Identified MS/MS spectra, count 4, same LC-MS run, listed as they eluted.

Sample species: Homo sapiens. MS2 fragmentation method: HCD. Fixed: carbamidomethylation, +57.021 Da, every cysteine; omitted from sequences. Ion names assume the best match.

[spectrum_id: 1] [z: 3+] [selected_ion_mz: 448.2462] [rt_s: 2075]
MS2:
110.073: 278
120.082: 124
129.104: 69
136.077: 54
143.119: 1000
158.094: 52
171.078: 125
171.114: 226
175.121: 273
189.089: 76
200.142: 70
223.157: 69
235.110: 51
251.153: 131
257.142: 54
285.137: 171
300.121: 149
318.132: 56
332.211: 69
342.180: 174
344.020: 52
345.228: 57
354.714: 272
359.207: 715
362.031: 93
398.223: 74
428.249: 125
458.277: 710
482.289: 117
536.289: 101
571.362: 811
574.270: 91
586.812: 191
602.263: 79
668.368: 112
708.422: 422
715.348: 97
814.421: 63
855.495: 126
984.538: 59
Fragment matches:
y1 +R 175.121
y3 +PS 359.207
y4 +V 458.277
y5 +L 571.362
y6 +H 708.422
y6^2+ 354.714
y7 +F 855.495
y7^2+ 428.249
y8 +E 984.538
y9^2+ +S 536.289
y10^2+ +T 586.812
b2 +AV 171.114
y1-NH3 158.094
y3-NH3 342.180
a2 143.119
internal-TS-H2O 171.078
internal-TS 189.089
internal-HL-CO 223.157
internal-HL 251.153
internal-FH-CO 257.142
internal-FH 285.137
internal-TSE-H2O 300.121
internal-TSE 318.132
internal-FHL 398.223
immonium H 110.073
immonium F 120.082
Matches:
#1 AVTSEFHLVPSR [firm, 99%]
Modified residues: none
Error: +9.4 ppm
Precursor neutral mass: 1341.717 Da

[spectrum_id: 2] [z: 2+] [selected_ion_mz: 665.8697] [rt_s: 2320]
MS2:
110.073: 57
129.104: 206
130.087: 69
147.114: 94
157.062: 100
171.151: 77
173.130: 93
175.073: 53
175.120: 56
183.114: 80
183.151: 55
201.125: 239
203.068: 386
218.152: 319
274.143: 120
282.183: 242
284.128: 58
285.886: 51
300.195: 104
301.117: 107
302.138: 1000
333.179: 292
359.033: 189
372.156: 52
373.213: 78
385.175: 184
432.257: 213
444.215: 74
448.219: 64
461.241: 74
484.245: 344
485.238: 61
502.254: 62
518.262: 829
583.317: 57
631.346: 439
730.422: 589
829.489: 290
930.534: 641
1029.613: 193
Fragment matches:
y1 +K 147.114
y2 +A 218.152
y3 +D 333.179
y4 +Q 461.241
y5 +G 518.262
y6 +L 631.346
y7 +V 730.422
y8 +V 829.489
y9 +T 930.534
y10 +V 1029.613
b2 +SD 203.068
b3 +V 302.138
b5 +VT 502.254
y1-H2O 129.104
y1-NH3 130.087
y2-NH3 201.125
y4-NH3 444.215
b3-H2O 284.128
b5-H2O 484.245
b6-H2O 583.317
a2 175.073
a3 274.143
internal-VVT-H2O 282.183
internal-VVT 300.195
internal-GQD 301.117
internal-GQDA 372.156
Matches:
#1 SDVVTVVLGQDAK [firm, 99%]
Modified residues: none
Error: +8.1 ppm
Precursor neutral mass: 1329.725 Da

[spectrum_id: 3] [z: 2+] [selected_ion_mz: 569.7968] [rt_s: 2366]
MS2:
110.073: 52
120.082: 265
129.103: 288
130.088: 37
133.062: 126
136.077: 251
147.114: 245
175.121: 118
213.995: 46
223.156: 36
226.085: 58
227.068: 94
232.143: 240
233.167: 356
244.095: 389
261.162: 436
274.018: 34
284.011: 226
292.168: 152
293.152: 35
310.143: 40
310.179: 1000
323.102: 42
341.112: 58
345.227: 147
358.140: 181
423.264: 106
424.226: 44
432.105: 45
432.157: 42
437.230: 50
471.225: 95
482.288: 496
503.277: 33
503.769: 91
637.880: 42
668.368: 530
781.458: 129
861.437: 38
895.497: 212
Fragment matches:
y1 +R 175.121
y2 +G 232.143
y3 +I 345.227
y4 +H 482.288
y5 +W 668.368
y6 +L 781.458
y7 +N 895.497
b2 +DQ 244.095
b3 +N 358.140
b4 +L 471.225
y8-NH3^2+ 503.769
b2-H2O 226.085
b2-NH3 227.068
b3-NH3 341.112
internal-LWH 437.230
immonium H 110.073
Matches:
#1 DQNLWHIGR [firm, 99%]
Modified residues: none
Error: +9.7 ppm
Precursor neutral mass: 1137.579 Da

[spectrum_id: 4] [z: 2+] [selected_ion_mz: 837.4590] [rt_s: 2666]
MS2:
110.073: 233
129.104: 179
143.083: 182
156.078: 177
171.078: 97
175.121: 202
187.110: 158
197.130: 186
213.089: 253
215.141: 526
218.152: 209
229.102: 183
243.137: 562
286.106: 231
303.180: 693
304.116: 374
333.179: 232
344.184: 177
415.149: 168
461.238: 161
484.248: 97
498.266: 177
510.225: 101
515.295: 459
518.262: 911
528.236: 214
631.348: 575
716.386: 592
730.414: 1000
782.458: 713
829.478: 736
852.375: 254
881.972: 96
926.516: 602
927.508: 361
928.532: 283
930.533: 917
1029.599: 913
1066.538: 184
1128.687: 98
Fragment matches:
y2 +AK 218.152
y3 +D 333.179
y4 +Q 461.238
y5 +G 518.262
y6 +L 631.348
y7 +V 730.414
y8 +V 829.478
y9 +T 930.533
y10 +V 1029.599
y10^2+ 515.295
y11 +V 1128.687
y14^2+ +TSD 716.386
b2 +LE 243.137
b3 +T 344.184
y1-H2O 129.104
b5-H2O 528.236
a2 215.141
internal-TSD-H2O 286.106
internal-TSD 304.116
Matches:
#1 LETSDVVTVVLGQDAK [firm, 99%]
Modified residues: none
Error: +9.0 ppm
Precursor neutral mass: 1672.903 Da